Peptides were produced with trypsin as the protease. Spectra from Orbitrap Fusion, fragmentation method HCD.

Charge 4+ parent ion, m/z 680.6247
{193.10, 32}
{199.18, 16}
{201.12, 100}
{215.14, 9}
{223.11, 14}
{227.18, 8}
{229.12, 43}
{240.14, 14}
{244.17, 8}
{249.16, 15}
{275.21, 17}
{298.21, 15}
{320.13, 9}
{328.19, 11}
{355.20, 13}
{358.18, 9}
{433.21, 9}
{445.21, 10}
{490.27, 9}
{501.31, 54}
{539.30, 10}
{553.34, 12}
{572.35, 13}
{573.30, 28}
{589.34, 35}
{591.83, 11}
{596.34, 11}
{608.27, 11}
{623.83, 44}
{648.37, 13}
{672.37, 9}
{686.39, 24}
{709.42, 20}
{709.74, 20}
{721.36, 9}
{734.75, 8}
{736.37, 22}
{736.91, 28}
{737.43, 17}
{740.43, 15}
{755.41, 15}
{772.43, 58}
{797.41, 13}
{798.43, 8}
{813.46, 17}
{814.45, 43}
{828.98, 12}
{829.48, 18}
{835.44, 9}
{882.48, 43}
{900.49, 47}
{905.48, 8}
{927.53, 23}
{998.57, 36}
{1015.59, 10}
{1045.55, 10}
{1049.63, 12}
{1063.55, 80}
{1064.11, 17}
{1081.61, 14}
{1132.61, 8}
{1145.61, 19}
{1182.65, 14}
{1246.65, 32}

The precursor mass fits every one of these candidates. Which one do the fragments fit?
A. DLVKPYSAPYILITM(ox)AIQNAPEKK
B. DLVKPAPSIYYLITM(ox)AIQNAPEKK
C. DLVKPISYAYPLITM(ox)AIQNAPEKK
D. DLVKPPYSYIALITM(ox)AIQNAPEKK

D fits best. The matched b and y ions number 18 for A, 18 for B, 18 for C and 23 for D.

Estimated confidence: confident
Marked peaks: {"201.12": "a2", "1063.55": "b9", "772.43": "y14++", "501.31": "y4", "900.49": "b8", "623.83": "y11++", "229.12": "b2", "882.48": "b8-H2O", "814.45": "y7", "998.57": "y9", "1246.65": "y11", "736.91": "y13++", "573.30": "y10++", "686.39": "y6", "927.53": "y8", "1145.61": "y10", "829.48": "y15++ iso1", "737.43": "b13++", "275.21": "y2", "813.46": "b7", "199.18": "internal-LI-CO", "740.43": "y14-CH4SO++", "755.41": "y20+++", "298.21": "internal-IAL", "1081.61": "y10-CH4SO", "1182.65": "y11-CH4SO", "355.20": "internal-PEK", "572.35": "y5", "797.41": "y7-NH3", "828.98": "y15++", "553.34": "b5", "591.83": "y11-CH4SO++", "608.27": "internal-PPYSY", "328.19": "b3", "445.21": "internal-PPYS", "1045.55": "b9-H2O", "320.13": "internal-TM(ox)A", "358.18": "internal-PPY", "433.21": "internal-ITM(ox)A", "721.36": "internal-PPYSYI", "215.14": "internal-IT", "672.37": "b12-NH3++", "227.18": "internal-LI", "1132.61": "y20++"}